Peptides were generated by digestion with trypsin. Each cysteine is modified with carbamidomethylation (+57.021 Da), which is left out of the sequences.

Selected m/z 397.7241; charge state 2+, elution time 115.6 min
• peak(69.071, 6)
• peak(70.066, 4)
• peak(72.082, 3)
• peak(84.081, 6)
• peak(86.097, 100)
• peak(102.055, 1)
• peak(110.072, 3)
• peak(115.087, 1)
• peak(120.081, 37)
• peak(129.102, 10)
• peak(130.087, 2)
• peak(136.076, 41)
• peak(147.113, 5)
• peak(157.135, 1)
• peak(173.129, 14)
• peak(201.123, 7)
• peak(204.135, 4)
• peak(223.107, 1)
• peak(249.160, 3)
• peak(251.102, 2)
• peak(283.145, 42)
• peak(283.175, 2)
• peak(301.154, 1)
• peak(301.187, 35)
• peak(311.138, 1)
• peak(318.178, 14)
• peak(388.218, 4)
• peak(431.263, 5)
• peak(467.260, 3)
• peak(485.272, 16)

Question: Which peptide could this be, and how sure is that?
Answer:
1. ISYINGK (almost certain, 98%)

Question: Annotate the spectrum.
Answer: 84.081: immonium K-NH3; 86.097: immonium L/I; 129.102: y1-H2O; 130.087: y1-NH3; 136.076: immonium Y; 147.113: y1; 173.129: a2; 201.123: b2; 204.135: y2; 223.107: int(SY-CO); 251.102: int(SY); 301.154: y3-NH3; 318.178: y3; 431.263: y4

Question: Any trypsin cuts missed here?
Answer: Missed cleavages: none.

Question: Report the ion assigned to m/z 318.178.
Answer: The identity of the m/z 318.178 peak is y3: the last 3 residues (NGK), charge 1+.

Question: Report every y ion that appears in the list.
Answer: y1, y2, y3 and y4.

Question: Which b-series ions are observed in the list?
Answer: b2.